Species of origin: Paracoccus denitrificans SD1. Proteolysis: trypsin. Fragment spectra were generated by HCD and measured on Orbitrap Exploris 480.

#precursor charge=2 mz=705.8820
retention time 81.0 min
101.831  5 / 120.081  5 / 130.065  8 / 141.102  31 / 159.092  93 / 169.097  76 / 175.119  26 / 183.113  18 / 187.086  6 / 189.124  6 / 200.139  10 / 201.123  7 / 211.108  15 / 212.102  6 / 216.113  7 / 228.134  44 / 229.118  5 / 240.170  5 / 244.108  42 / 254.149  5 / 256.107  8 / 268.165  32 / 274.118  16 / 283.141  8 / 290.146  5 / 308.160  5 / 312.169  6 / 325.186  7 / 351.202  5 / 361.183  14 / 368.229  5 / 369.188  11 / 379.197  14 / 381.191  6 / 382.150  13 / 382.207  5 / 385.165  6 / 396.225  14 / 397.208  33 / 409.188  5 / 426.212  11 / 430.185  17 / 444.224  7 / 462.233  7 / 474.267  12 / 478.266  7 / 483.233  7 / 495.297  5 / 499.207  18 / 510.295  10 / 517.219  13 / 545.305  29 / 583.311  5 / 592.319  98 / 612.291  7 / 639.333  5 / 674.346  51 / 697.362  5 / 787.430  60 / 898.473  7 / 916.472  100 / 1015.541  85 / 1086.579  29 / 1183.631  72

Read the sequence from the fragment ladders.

Charge 2+ and m/z 705.8820 put the neutral mass of the precursor at 1409.749 Da.

y-ion series, C-terminus onward, starting at 19.018 (water plus a proton):
y1 175.119: +156.101 = R
y2 290.146: +115.027 = D
y3 361.183: +71.037 = A
y4 474.267: +113.084 = L/I
y5 545.305: +71.038 = A
y6 674.346: +129.041 = E
y7 787.430: +113.084 = L/I
y8 916.472: +129.042 = E
y9 1015.541: +99.069 = V
y10 1086.579: +71.038 = A
y11 1183.631: +97.052 = P
From: last y ion; to: whole peptide (MH+); difference: 227.13 = possibly A + R, or L/I + N, or Q + V (order not shown)

Start at 1.007 (a proton) and follow the b series from the N-terminus:
b2 228.134: +227.127 = possibly A + R, or L/I + N, or Q + V (order not shown)
b3 325.186: +97.052 = P
b4 396.225: +71.039 = A
b5 495.297: +99.072 = V

So far the sequence reads (227.127 Da)PAVELEALADR, with masses in place of the unread parts. Any L could be I.

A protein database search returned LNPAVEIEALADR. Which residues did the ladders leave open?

LN weighs 227.127, for the gap of 227.127.
Calculated mass 1409.751 Da; observed 1409.749 Da.

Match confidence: near certain
Identified fragments: 916.472 y(8) | 592.319 y(11)++ | 1015.541 y(9) | 169.097 int. PA | 1183.631 y(11) | 787.430 y(7) | 674.346 y(6) | 228.134 b(2) | 397.208 int. PAVE | 268.165 int. PAV | 141.102 int. PA-CO | 1086.579 y(10) | 545.305 y(5) | 175.119 y(1) | 211.108 b(2)-NH3 | 361.183 y(3) | 396.225 b(4) | 379.197 b(4)-NH3 | 474.267 y(4) | 200.139 a(2) | 510.295 int. PAVEI | 283.141 int. NPA | 325.186 b(3) | 478.266 b(5)-NH3 | 201.123 int. VE-CO | 212.102 int. NP | 639.333 int. PAVEIE | 382.207 int. NPAV | 229.118 int. VE | 368.229 a(4) | 583.311 y(11)-H2O++ | 308.160 b(3)-NH3 | 495.297 b(5) | 290.146 y(2)